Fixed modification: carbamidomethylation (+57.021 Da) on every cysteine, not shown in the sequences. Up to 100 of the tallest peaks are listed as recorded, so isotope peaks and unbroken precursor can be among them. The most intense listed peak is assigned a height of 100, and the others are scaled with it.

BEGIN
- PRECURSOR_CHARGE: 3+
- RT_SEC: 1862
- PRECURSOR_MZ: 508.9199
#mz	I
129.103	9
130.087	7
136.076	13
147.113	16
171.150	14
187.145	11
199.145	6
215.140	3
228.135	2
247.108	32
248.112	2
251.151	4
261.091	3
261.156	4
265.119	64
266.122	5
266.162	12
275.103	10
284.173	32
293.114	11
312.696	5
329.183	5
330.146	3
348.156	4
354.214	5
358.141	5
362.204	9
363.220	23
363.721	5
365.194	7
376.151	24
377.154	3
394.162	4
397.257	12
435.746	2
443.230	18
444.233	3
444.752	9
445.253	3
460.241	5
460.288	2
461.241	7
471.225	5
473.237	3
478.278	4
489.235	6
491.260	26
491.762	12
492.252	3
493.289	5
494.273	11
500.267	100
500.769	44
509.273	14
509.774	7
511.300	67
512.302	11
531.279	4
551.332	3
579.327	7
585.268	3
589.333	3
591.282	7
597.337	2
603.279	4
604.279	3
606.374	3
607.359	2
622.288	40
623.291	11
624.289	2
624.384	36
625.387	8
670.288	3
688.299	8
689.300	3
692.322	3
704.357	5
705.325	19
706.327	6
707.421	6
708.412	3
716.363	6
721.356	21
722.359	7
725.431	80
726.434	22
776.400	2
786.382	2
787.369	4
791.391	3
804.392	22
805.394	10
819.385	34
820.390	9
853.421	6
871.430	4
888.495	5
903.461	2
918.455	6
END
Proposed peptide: KTETMNVVMETNK, probability 0.99
Chemical formula: C62H109N17O23S2
Calculated mass: 1523.7324 Da
Precursor mass error: +3.6 ppm
Cleavages seen: 8 of 12
Measured neutral mass: 1523.738 Da
Stretches of unproven order: K1-T4, M9-E10
Annotation: 129.103 = y1-H2O; 130.087 = y1-NH3; 147.113 = y1; 261.156 = y2; 362.204 = y3; 443.230 = b8-H2O^2+; 460.241 = b4; 473.237 = y4-H2O; 591.282 = b5; 622.288 = y5; 623.291 = y5 isotope; 624.289 = y5 2nd isotope; 688.299 = b6-NH3; 689.300 = b6-NH3 isotope; 705.325 = b6; 706.327 = b6 isotope; 721.356 = y6; 722.359 = y6 isotope; 776.400 = a7; 786.382 = b7-H2O; 787.369 = b7-NH3; 804.392 = b7; 805.394 = b7 isotope; 903.461 = b8
Likely also present: VVDDELATR (2+, m/z 509.26): 199.145 = b2; 460.288 = y4; 589.333 = y5; 704.357 = y6; 819.385 = y7; 918.455 = y8

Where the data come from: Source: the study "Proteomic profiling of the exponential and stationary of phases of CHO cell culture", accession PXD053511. Sampled organism(s): Cricetulus griseus. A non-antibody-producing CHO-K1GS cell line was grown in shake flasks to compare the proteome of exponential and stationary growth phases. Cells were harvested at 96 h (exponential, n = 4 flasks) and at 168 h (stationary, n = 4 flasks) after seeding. Digestion of the proteins employed trypsin. Data were collected with HCD fragmentation on Orbitrap Eclipse.